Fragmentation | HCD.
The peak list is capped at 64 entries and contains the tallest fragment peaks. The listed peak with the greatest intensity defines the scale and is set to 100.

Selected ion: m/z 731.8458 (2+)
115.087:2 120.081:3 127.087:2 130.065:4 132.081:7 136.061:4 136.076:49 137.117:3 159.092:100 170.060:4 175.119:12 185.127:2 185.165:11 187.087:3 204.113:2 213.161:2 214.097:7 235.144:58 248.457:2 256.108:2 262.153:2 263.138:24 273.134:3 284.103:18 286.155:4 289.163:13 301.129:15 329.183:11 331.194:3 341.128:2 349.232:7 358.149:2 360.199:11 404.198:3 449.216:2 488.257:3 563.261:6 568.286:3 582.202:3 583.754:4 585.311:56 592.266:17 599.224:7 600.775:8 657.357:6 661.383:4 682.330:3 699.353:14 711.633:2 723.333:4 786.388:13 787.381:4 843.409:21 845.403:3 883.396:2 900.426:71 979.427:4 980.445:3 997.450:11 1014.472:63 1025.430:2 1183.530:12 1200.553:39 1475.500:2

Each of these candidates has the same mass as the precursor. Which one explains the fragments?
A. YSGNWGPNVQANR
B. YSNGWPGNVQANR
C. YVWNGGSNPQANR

C, peptide YVWNGGSNPQANR. Matched fragment ions of the b and y series: 4 for A, 4 for B and 15 for C.

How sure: 99%
Assignments:
136.076 → imm Y
159.092 → imm W
175.119 → y1+
235.144 → a2+
263.138 → b2+
273.134 → int(WN-CO)
286.155 → int(VW)
289.163 → y2+
301.129 → int(WN)
358.149 → int(WNG)
360.199 → y3+
449.216 → b3+
488.257 → y4+
563.261 → b4+
568.286 → y5-NH3+
585.311 → y5+
592.266 → y11-NH3++
600.775 → y11++
682.330 → y6-NH3+
699.353 → y6+
723.333 → precursor-NH3++
786.388 → y7+
843.409 → y8+
883.396 → y9-NH3+
900.426 → y9+
997.450 → y10-NH3+
1014.472 → y10+
1183.530 → y11-NH3+
1200.553 → y11+